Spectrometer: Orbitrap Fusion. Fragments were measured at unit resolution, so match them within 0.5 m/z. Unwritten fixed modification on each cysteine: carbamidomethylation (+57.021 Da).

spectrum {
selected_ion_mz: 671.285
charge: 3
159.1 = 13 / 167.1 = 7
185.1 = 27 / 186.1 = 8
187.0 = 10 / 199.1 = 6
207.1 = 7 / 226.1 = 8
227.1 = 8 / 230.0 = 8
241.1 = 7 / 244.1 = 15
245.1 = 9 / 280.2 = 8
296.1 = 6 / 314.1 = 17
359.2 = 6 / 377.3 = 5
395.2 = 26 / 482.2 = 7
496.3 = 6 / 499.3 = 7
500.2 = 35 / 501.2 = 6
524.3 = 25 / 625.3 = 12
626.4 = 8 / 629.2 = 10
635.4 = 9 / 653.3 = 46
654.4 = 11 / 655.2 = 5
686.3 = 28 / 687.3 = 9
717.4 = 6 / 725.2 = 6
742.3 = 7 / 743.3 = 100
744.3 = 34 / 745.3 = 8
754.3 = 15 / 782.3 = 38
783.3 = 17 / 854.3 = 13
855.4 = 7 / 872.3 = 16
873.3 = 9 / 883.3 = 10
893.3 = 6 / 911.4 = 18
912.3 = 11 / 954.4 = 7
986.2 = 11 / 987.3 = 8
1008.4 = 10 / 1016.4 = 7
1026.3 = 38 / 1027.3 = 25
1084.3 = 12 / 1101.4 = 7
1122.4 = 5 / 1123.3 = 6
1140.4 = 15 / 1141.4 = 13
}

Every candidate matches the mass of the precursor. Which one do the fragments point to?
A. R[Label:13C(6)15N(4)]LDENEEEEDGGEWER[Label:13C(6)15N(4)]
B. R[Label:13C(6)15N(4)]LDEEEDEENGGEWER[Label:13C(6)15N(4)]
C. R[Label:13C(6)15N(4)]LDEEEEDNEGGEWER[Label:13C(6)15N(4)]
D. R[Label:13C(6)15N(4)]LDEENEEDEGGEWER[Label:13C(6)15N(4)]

C - R[Label:13C(6)15N(4)]LDEEEEDNEGGEWER[Label:13C(6)15N(4)].

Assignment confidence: firm, 99%
Peak assignments: 743.3: y(6)+ | 653.3: b(5)+ | 782.3: b(6)+ | 1026.3: b(8)+ | 500.2: y(3)+ | 744.3: y(6)+ M+1 | 686.3: y(5)+ | 185.1: y(1)+ | 395.2: b(3)+ | 1027.3: b(8)+ M+1 | 524.3: b(4)+ | 911.4: b(7)+ | 314.1: y(2)+ | 783.3: b(6)+ M+1 | 872.3: y(7)+ | 754.3: a(6)+ | 1140.4: b(9)+ | 1141.4: b(9)+ M+1 | 854.3: y(7)-H2O+ | 159.1: imm W | 625.3: a(5)+ | 912.3: b(7)+ M+1 | 654.4: b(5)+ M+1 | 629.2: y(4)+ | 1008.4: b(8)-H2O+ | 635.4: b(10)++ or b(5)-H2O+ | 873.3: y(7)+ M+1 | 687.3: y(5)+ M+1 | 280.2: b(2)+ | 1101.4: y(9)+ | 167.1: y(1)-H2O+ | 482.2: y(3)-H2O+ | 496.3: a(4)+ | 296.1: y(2)-H2O+ | 501.2: y(3)+ M+1 | 725.2: y(6)-H2O+ | 893.3: b(7)-H2O+ | 1122.4: b(9)-H2O+ | 377.3: b(3)-H2O+